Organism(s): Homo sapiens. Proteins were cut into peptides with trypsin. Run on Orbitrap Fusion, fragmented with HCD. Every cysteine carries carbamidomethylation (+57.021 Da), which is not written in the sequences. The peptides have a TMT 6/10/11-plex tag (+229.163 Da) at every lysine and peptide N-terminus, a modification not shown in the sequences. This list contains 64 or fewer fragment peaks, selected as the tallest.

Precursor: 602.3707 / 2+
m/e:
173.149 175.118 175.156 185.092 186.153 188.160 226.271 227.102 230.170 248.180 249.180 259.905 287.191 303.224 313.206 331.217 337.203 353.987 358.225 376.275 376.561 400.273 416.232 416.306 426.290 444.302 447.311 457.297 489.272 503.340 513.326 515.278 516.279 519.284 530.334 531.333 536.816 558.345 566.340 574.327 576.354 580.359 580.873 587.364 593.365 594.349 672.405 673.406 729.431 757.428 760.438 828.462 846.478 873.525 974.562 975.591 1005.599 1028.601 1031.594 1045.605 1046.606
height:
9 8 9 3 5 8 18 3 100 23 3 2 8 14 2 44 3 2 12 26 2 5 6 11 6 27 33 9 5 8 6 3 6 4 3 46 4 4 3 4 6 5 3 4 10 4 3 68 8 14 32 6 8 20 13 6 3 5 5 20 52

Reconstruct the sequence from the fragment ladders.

The 2+ precursor ion, m/z 602.3707, has neutral mass 1202.727 Da.

y series, reading in from the C-terminus, initial value water plus a proton (19.018):
y1 376.275: +357.257 = K(+229.16)
y2 447.311: +71.036 = A
y3 576.354: +129.043 = E
y4 673.406: +97.052 = P
y5 760.438: +87.032 = S
y6 873.525: +113.087 = L/I
MH+ exceeds the last y ion by 330.21, corresponding to T with the terminal +229.16

The b-ion series, read from the N-terminus, with a start of 1.007 (one proton):
b1 331.217: +330.210 = T with the terminal +229.16
b2 444.302: +113.085 = L/I
b3 531.333: +87.031 = S
b5 757.428: +226.095 = a gap (could be E + P, in either order)
b6 828.462: +71.034 = A
The gap from the last b ion to the whole peptide (MH+, less water) is 357.26, which corresponds to K(+229.16)

The sequence assigned to this spectrum is TLSPEAK, and its computed mass is 1202.728 Da. Caveat: nothing in these steps tells L from I.

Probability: 99%
Fragment assignments: 230.170 intact tag, 673.406 y_4, 531.333 b_3, 331.217 b_1, 447.311 y_2, 760.438 y_5, 444.302 b_2, 376.275 y_1, 873.525 y_6, 303.224 a_1, 757.428 b_5, 416.306 a_2, 593.365 precursor-H2O^2, 503.340 a_3, 729.431 a_5, 426.290 b_2-H2O, 513.326 b_3-H2O, 576.354 y_3, 828.462 b_6, 558.345 y_3-H2O, 185.092 int. SP, 337.203 y_4^2, 227.102 int. PE